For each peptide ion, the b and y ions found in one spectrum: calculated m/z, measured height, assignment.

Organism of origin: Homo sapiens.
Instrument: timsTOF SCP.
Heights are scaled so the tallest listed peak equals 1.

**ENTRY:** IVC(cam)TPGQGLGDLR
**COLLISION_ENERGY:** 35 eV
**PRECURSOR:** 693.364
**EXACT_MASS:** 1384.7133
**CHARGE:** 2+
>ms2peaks
(288.203,0.385) <y2>
(373.190,0.496) <b3>
(460.251,0.541) <y4>
(474.238,0.459) <b4>
(573.336,0.341) <y5>
(628.312,0.645) <b6>
(630.357,1.000) <y6>
(758.416,0.452) <y7>
(815.437,0.319) <y8>
(912.490,0.526) <y9>
(1013.537,0.430) <y10>
(1173.568,0.326) <y11>

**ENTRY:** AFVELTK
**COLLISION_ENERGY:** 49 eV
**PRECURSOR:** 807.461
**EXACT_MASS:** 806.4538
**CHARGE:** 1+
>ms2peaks
(219.113,0.537) <b2>
(248.160,0.649) <y2>
(318.181,0.309) <b3>
(361.245,0.660) <y3>
(447.224,1.000) <b4>
(490.287,0.303) <y4>
(560.308,0.580) <b5>
(589.356,0.340) <y5>
(661.356,0.479) <b6>
(736.424,0.367) <y6>

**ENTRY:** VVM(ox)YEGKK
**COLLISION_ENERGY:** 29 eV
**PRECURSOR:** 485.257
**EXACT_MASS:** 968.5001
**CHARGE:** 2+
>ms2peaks
(332.229,0.629) <y3>
(346.180,0.339) <b3>
(461.272,0.750) <y4>
(624.335,1.000) <y5>
(771.371,0.798) <y6>
(870.439,0.460) <y7>

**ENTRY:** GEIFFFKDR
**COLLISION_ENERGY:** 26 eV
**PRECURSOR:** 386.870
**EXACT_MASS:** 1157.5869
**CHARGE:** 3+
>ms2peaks
(290.146,0.139) <y2>
(356.692,0.392) <y5++>
(418.241,0.645) <y3>
(565.309,1.000) <y4>
(712.378,0.639) <y5>
(972.530,0.320) <y7>

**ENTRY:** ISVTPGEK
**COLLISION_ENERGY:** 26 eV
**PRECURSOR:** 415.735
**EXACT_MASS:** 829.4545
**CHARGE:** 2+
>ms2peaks
(333.177,0.174) <y3>
(430.230,1.000) <y4>
(531.277,0.344) <y5>
(630.346,0.403) <y6>
(717.378,0.893) <y7>

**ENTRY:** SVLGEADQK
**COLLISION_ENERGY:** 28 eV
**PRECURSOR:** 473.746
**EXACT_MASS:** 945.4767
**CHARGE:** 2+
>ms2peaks
(275.171,0.540) <y2>
(300.192,0.331) <b3>
(390.198,0.460) <y3>
(461.235,0.190) <y4>
(486.256,0.546) <b5>
(590.278,0.534) <y5>
(647.299,1.000) <y6>
(760.384,0.938) <y7>
(859.452,0.503) <y8>

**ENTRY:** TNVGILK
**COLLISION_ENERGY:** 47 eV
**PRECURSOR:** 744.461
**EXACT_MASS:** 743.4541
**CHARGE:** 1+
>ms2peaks
(260.197,0.138) <y2>
(315.166,0.732) <b3>
(372.188,1.000) <b4>
(373.281,0.471) <y3>
(430.302,0.594) <y4>
(485.272,0.761) <b5>
(529.371,0.362) <y5>
(598.356,0.928) <b6>

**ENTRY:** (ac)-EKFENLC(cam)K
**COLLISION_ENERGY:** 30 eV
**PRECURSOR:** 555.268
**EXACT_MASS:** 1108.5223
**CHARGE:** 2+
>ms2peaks
(300.155,0.971) <b2>
(307.143,0.884) <y2>
(420.228,0.529) <y3>
(447.224,0.181) <b3>
(534.270,0.630) <y4>
(576.266,0.435) <b4>
(663.313,0.623) <y5>
(690.309,0.246) <b5>
(810.381,1.000) <y6>
(938.476,0.696) <y7>

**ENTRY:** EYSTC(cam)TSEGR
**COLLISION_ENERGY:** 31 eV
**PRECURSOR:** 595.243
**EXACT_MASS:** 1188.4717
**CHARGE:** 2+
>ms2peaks
(448.215,0.647) <y4>
(549.263,0.676) <y5>
(709.293,1.000) <y6>
(810.341,0.800) <y7>
(897.373,0.371) <y8>
(1060.436,0.512) <y9>